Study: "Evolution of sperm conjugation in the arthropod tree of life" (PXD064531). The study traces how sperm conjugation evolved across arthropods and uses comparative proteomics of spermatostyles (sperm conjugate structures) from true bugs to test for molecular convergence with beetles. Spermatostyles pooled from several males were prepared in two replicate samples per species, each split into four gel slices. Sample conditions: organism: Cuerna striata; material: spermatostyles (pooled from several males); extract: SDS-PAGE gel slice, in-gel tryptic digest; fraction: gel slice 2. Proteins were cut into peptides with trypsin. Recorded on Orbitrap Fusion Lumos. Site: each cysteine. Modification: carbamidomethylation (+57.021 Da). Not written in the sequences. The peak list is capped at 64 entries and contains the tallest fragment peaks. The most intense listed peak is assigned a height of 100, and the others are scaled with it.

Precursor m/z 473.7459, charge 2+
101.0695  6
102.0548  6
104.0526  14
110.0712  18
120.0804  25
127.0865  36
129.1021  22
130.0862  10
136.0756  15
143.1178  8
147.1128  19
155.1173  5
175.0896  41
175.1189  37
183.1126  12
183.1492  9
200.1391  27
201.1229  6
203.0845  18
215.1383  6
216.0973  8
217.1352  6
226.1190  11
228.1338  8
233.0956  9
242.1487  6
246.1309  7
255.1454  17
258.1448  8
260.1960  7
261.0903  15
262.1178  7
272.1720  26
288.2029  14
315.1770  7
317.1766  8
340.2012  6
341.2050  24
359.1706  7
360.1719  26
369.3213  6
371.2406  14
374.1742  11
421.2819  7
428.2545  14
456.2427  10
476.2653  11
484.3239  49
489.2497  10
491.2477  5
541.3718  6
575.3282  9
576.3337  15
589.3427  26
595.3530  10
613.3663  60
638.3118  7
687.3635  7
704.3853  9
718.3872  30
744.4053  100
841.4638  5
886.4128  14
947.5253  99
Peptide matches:
#1 AMMELVPR (99%)
PTMs: none; Formula: C40H71N11O11S2; Monoisotopic mass: 945.4776 Da; Error: -0.4 ppm; Protein match: Uncharacterized protein (g.20232, A0A1B6FQD7); Residues the ladder does not order: A1-M2
Peak assignments:
175.1189  y1 +R
272.1720  y2 +P
371.2406  y3 +V
484.3239  y4 +L
613.3663  y5 +E
744.4053  y6 +M
203.0845  b2 +AM
255.1454  y2-NH3
595.3530  y5-H2O
175.0896  a2
374.1742  MEL internal
102.0548  Imm-E
104.0526  Imm-M